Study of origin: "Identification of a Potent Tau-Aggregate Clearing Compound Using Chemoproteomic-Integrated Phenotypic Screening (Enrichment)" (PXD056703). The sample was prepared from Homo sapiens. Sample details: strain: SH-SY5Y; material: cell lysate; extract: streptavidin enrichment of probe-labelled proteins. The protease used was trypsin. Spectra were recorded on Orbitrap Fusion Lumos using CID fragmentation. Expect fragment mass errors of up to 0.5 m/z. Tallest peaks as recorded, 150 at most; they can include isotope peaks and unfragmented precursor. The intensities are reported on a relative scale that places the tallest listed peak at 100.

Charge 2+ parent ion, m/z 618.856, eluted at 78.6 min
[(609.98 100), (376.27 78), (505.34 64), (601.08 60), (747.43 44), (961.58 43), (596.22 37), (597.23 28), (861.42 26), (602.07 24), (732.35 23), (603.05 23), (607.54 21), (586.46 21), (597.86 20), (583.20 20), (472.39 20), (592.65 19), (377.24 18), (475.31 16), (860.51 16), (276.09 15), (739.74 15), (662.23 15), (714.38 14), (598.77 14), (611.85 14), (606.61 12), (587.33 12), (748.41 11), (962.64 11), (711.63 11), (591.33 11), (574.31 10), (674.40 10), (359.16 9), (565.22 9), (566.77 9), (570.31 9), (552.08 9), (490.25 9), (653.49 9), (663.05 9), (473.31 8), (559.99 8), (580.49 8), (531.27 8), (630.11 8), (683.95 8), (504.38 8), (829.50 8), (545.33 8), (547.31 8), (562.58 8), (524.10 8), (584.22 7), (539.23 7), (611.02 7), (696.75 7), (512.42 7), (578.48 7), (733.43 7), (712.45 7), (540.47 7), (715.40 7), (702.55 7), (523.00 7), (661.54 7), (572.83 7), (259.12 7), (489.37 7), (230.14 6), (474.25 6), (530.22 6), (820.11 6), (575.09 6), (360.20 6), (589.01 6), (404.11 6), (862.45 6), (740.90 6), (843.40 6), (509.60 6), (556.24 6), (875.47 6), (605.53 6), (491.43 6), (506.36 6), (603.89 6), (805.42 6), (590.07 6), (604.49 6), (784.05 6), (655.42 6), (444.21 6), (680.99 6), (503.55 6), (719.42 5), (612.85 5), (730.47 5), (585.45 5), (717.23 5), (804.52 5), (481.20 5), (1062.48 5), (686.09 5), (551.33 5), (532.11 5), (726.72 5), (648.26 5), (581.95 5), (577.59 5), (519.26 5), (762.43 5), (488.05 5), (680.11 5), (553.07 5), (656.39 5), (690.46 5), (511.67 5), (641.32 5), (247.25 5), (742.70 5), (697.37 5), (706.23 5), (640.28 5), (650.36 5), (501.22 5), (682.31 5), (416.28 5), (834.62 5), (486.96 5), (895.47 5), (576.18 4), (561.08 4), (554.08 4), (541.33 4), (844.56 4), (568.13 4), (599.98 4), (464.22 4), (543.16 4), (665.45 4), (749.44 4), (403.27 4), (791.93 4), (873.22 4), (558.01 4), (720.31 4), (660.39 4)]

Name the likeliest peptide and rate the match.
1. FQTLELEK(tmt) (confidence 99%)

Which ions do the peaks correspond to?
[(259.12, "b2-NH3"), (276.09, "b2"), (359.16, "b3-H2O"), (376.27, "y1"), (490.25, "b4"), (505.34, "y2"), (506.36, "y2 isotope"), (591.33, "a5"), (609.98, "p-H2O++"), (714.38, "b6-H2O"), (732.35, "b6"), (733.43, "b6 isotope"), (747.43, "y4"), (748.41, "y4 isotope"), (860.51, "y5"), (861.42, "b7"), (862.45, "b7 isotope"), (961.58, "y6"), (962.64, "y6 isotope")]

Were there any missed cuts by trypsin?
Zero missed sites.

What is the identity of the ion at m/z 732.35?
The signal at m/z 732.35 corresponds to b6, namely the first 6 residues (FQTLEL), charge 1+.

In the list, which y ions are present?
y1, y2, y4, y5 and y6.

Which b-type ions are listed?
b2, b4, b6 and b7.